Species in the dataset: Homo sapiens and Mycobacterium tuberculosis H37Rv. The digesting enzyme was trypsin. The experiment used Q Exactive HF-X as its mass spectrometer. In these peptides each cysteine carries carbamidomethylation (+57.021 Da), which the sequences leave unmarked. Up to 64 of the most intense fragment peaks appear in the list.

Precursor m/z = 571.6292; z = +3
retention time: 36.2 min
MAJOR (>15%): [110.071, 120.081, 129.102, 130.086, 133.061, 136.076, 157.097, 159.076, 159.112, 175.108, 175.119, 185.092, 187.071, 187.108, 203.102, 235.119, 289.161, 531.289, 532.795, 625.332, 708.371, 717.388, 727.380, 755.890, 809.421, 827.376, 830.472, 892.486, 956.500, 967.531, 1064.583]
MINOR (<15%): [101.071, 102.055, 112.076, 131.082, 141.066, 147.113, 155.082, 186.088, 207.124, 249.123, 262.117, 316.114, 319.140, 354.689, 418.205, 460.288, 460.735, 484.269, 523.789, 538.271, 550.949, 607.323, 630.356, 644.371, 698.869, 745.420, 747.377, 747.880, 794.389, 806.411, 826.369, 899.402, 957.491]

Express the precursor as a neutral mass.
1711.866 Da, i.e. (m/z − 1.00728) × 3.

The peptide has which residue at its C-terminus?
R, that is, arginine.

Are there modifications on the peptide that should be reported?
Nope.

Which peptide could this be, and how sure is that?
TTGGFGQPHLSVIENR 0.99

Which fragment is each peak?
1064.58 y9+, 175.11 a2+, 120.08 imm F, 159.11 internal-SV-CO, 755.89 y14++, 159.08 internal-TG, 717.39 y6+, 830.47 y7+, 532.80 y9++, 203.10 b2+, 187.11 internal-SV, 235.12 internal-PH, 289.16 y2+, 175.12 y1+, 625.33 y11++, 967.53 y8+, 110.07 imm H, 185.09 b2-H2O+, 727.38 y13++, 531.29 y4+, 484.27 y8++, 319.14 internal-GGFG, 698.87 y12++, 207.12 internal-PH-CO, 101.07 imm Q, 141.07 internal-TG-H2O, 102.06 imm E, 747.88 y14-NH3++ isotope, 186.09 internal-GQ, 806.41 y15++, 523.79 y9-H2O++, 747.38 y14-NH3++, 262.12 internal-GGF, 418.21 y3+, 131.08 internal-TG-CO, 630.36 y5+

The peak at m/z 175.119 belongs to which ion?
m/z 175.119 is due to y1+, that is, the last residue (R), charge 1+.

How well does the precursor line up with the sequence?
m/z (calc) = 571.6287; error = +0.9 ppm.

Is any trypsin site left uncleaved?
The peptide contains none.

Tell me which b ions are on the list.
b2.